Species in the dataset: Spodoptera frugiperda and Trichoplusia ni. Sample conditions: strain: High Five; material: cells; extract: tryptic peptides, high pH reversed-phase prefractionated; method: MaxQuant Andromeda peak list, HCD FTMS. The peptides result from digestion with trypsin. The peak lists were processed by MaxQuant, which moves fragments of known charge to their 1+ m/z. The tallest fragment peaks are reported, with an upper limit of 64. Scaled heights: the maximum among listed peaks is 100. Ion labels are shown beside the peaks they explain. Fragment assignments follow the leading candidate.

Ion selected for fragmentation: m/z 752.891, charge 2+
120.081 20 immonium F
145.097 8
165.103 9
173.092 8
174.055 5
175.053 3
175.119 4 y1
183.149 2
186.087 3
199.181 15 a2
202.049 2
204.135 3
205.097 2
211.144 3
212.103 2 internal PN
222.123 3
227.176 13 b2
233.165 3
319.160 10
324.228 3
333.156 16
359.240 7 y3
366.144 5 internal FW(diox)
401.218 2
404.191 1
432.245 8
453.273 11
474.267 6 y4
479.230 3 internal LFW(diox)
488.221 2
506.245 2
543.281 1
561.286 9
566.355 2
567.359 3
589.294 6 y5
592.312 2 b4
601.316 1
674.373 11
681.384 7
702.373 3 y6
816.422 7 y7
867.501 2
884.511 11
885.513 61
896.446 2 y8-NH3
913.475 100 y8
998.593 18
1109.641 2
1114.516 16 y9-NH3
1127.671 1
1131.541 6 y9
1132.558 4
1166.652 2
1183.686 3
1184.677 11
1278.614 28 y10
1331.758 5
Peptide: LLFW(diox)PNIDDAIR
Certainty: probable, 90%
Lower-ranked matches: none found
Modifications: dioxidation on W4
Share of listed intensity explained: 49%
Backbone bonds with an ion: 9 of 11
Protein's organism: Trichoplusia ni
Order not shown by the fragments: A10-I11